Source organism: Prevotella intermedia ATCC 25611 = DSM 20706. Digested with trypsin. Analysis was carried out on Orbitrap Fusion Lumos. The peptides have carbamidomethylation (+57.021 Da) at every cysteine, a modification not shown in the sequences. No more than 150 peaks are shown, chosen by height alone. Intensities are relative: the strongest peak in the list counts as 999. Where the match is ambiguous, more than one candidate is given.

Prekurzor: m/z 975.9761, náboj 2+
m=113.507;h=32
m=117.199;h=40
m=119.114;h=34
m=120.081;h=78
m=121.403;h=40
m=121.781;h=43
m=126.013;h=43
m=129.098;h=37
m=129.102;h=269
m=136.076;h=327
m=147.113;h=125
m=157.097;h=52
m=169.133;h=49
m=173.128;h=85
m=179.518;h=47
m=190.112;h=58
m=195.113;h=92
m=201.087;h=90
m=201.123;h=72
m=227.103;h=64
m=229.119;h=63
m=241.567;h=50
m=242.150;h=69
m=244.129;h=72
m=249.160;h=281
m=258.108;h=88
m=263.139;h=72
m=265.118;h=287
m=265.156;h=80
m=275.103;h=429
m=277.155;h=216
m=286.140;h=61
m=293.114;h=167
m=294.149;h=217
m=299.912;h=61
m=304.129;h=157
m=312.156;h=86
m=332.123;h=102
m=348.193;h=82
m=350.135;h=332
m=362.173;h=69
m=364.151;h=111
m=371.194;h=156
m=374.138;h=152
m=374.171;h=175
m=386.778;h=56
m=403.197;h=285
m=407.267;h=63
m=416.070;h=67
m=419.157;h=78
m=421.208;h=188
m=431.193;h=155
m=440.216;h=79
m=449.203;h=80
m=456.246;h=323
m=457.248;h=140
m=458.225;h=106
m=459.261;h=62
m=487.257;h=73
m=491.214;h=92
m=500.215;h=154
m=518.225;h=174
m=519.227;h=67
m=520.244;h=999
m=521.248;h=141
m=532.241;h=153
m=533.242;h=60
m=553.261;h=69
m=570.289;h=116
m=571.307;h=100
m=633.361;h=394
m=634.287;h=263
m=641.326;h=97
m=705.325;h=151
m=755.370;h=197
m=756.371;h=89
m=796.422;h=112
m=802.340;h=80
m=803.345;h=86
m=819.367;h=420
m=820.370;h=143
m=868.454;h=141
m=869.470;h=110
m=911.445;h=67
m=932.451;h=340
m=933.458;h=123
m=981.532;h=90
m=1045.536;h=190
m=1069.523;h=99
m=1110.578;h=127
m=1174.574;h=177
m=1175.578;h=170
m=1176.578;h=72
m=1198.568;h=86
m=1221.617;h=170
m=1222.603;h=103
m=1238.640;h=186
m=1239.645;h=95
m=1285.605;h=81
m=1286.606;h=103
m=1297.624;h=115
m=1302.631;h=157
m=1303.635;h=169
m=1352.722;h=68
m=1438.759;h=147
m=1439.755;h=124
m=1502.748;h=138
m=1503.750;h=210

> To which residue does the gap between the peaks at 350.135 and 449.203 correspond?
The distance between the peaks is 99.068, which fits the residue mass of valine (V), 99.068.

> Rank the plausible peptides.
- EYGVSIQELINANPEM(ox)K: very high, 99%

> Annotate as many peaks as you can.
147.113 y1, 294.149 y2, 520.244 y4, 634.287 y5, 705.325 y6, 819.367 y7, 932.451 y8, 1045.536 y9, 1174.574 y10, 1302.631 y11, 1502.748 y13, 293.114 b2, 350.135 b3, 449.203 b4, 129.102 y1-H2O, 456.246 y4-CH4SO, 570.289 y5-CH4SO, 641.326 y6-CH4SO, 755.370 y7-CH4SO, 802.340 y7-NH3, 868.454 y8-CH4SO, 981.532 y9-CH4SO, 1110.578 y10-CH4SO, 1238.640 y11-CH4SO, 1285.605 y11-NH3, 1438.759 y13-CH4SO, 275.103 b2-H2O, 332.123 b3-H2O, 431.193 b4-H2O, 518.225 b5-H2O, 265.118 a2, 421.208 a4, 157.097 int. GV, 173.128 int. SI-CO, 201.123 int. SI, 227.103 int. PE, 242.150 int. IQ, 244.129 int. GVS, 258.108 int. QE, 371.194 int. IQE, 374.138 int. PEM(ox), 458.225 int. SIQE, 136.076 Imm-Y, 457.248 y4-CH4SO isotope, 519.227 b5-H2O isotope, 521.248 y4 isotope, 756.371 y7-CH4SO isotope, 820.370 y7 isotope, 933.458 y8 isotope, 1175.578 y10 isotope, 1176.578 y10 2nd isotope, 1239.645 y11-CH4SO isotope, 1286.606 y11-NH3 isotope, 1303.635 y11 isotope, 1439.755 y13-CH4SO isotope, 1503.750 y13 isotope

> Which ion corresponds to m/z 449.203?
Assignment for m/z 449.203: b4, i.e. the first 4 residues (EYGV), charge 1+.